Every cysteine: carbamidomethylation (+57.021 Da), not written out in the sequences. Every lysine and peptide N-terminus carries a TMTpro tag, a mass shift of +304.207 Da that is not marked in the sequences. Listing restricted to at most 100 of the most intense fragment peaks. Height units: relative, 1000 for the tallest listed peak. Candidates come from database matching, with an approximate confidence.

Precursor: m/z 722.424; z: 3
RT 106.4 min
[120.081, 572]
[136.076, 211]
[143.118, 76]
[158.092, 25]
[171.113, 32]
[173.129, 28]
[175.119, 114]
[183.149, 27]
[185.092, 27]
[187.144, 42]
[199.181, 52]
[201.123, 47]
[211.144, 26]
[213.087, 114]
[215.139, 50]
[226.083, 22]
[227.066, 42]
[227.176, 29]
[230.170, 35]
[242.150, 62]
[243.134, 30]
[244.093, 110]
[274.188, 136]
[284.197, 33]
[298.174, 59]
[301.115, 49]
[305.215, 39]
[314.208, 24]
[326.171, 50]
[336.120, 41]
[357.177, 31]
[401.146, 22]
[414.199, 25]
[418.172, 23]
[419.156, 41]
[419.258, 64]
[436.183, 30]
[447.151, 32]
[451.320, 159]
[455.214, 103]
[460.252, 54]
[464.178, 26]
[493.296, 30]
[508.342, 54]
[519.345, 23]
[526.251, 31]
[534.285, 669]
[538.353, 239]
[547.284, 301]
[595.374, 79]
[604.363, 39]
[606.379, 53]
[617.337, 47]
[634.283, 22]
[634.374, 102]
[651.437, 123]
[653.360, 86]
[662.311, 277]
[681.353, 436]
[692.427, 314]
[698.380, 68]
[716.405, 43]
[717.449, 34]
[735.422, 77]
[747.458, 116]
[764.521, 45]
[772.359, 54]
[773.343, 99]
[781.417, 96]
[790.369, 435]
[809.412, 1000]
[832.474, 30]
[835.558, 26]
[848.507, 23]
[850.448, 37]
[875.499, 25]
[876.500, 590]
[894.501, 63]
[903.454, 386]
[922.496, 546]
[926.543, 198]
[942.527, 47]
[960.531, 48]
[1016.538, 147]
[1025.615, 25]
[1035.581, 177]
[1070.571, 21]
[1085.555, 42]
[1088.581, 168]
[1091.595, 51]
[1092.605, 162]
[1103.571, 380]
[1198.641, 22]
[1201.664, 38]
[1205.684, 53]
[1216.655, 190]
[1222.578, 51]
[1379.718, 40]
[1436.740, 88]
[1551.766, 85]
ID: TIDIEPDIEALLSK (very likely)
Modified residues: only the fixed ones | Elemental formula: C85[13C]14H167N17[15N]4O31 | Calculated mass: 2164.2488 Da | Intensity explained: 15% | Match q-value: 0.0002 | Protein: Glutathione peroxidase 1 (Gpx1, P04041) | Location: 183-196 | Measured neutral mass: 2164.250 Da | Order not fixed by the main ion series: T1-I2, P6-D7
Fragment assignments: 451.320 -> y1 | 538.353 -> y2 | 651.437 -> y3 | 764.521 -> y4 | 835.558 -> y5 | 519.345 -> b2 | 634.374 -> b3 | 747.458 -> b4 | 876.500 -> b5 | 1088.581 -> b7 | 1201.664 -> b8 | 1070.571 -> b7-H2O | 606.379 -> a3 | 848.507 -> a5 | 305.215 -> whole tag

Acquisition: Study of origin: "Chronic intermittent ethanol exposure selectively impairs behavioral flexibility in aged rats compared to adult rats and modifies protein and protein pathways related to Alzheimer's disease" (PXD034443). Sample organism: Rattus norvegicus. Sample details: material: hippocampus; time: young adult (8 weeks old at start); tmt mix: ethanol gavage and water gavage rats; fraction: 2. Protease for the digest: trypsin. Run on Q Exactive HF.